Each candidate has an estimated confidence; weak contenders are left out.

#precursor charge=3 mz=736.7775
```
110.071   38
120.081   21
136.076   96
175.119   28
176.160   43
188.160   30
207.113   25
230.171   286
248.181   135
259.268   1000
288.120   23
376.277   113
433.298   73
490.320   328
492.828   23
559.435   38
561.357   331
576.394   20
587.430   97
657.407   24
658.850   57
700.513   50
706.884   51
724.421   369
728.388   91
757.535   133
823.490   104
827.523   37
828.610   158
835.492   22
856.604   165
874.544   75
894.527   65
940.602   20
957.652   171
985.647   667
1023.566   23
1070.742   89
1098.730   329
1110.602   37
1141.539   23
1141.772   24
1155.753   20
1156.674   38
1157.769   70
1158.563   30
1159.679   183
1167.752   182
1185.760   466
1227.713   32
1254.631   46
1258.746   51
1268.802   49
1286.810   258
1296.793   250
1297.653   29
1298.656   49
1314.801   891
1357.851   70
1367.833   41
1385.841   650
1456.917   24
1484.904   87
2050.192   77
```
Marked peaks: 376.277 (y1 +K(+229.16)), 433.298 (y2 +G), 490.320 (y3 +G), 561.357 (y4 +A), 724.421 (y5 +Y), 823.490 (y6 +V), 894.527 (y7 +A), 1023.566 (y8 +E), 1110.602 (y9 +S), 587.430 (b1 +(+229.16)-K(+229.16)), 700.513 (b2 +L), 757.535 (b3 +G), 856.604 (b4 +V), 985.647 (b5 +E), 1098.730 (b6 +L), 1185.760 (b7 +S), 1314.801 (b8 +E), 1385.841 (b9 +A), 1484.904 (b10 +V), 1167.752 (b7-18), 1296.793 (b8-18), 1367.833 (b9-18), 559.435 (a1), 828.610 (a4), 957.652 (a5), 1070.742 (a6), 1157.769 (a7), 1286.810 (a8), 1357.851 (a9), 1456.917 (a10), 288.120 (SEA internal), 136.076 (Y immonium), 230.171 (cleaved tag)
Match: (+229.16)-K(+229.16)LGVELSEAVYAGGK(+229.16) 99%
Molecular formula: C92[13C]12H173N20[15N]3O28 | Monoisotopic mass: 2207.3134 Da | Share of listed intensity explained: 74% | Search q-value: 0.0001 | Taxon: Bacillus subtilis | Precursor neutral mass: 2207.311 Da | Residues whose order the peaks leave open: none

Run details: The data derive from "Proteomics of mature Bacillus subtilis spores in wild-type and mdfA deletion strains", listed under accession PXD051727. This sample is of Bacillus subtilis PY79 origin. Digestion: trypsin. Measurements were performed with Orbitrap Fusion as the instrument.